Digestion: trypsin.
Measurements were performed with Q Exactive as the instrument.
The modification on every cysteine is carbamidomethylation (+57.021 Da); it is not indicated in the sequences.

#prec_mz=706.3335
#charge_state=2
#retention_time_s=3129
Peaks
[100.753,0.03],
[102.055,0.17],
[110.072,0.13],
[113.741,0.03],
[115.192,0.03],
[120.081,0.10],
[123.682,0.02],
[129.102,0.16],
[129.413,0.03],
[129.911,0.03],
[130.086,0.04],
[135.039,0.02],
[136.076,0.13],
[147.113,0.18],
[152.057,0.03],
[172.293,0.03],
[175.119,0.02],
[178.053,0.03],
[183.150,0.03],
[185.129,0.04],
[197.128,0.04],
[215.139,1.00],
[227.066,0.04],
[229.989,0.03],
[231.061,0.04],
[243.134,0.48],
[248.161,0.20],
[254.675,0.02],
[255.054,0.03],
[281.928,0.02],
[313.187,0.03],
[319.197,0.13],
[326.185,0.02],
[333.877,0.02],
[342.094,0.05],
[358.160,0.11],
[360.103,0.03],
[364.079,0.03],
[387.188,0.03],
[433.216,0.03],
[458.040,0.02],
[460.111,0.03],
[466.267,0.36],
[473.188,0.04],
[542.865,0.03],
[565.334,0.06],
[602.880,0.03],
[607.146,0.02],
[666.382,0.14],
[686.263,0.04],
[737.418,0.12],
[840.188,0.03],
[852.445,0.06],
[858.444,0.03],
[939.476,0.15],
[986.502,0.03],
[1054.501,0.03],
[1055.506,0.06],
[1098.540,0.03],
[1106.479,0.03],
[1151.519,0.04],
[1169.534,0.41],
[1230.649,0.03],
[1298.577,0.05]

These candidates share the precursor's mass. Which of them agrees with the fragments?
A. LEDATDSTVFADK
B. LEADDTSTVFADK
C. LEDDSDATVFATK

Best fit: C
b and y ions matched in the spectrum: 6 for A, 4 for B and 15 for C.

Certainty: 99%
Fragment annotation:
ion	m/z
immonium E	102.055
immonium F	120.081
y1-H2O	129.102
y1-NH3	130.086
y1	147.113
a2	215.139
DD internal	231.061
b2	243.134
y2	248.161
y3	319.197
EDD-H2O internal	342.094
b3	358.160
EDD internal	360.103
DATV internal	387.188
y4	466.267
b4	473.188
y5	565.334
y6	666.382
y7	737.418
y8	852.445
y9	939.476
y10	1054.501
y11-H2O	1151.519
y11	1169.534
y12	1298.577